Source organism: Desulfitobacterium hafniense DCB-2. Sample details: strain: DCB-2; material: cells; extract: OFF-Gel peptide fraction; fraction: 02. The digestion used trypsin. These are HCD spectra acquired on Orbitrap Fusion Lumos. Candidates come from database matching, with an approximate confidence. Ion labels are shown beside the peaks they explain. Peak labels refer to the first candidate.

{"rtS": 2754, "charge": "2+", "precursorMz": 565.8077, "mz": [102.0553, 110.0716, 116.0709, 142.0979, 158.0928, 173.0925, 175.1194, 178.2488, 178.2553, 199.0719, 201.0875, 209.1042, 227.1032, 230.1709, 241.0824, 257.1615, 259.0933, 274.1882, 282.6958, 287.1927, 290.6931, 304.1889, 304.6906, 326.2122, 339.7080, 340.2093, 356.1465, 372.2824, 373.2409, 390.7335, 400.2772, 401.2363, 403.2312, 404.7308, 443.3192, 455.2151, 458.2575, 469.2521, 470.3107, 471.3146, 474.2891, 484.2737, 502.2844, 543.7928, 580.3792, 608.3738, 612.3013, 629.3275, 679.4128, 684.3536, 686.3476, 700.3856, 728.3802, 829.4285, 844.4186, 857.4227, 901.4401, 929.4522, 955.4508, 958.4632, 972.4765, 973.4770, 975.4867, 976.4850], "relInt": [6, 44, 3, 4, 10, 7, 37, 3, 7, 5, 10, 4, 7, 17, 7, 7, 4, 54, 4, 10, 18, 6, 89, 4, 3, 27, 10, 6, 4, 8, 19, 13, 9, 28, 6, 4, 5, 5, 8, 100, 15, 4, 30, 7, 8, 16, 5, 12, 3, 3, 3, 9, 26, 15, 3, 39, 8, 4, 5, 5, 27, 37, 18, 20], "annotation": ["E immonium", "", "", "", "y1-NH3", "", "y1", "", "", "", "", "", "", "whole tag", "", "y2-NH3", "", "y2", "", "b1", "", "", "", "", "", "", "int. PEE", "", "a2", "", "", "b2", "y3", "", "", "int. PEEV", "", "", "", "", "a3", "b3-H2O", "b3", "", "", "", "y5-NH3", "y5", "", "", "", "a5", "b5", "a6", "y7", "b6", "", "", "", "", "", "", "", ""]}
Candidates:
1. (+229.16)-GNTPEEVR, probability 0.99
PTMs: a TMT 6/10/11-plex tag on the N-terminus
Molecular formula: C44[13C]4H80N13[15N]O17
Calculated mass: 1129.5930 Da
Mass error: +6.9 ppm
Intensity explained: 36%
Protein's organism: Desulfitobacterium hafniense
Neutral mass: 1129.601 Da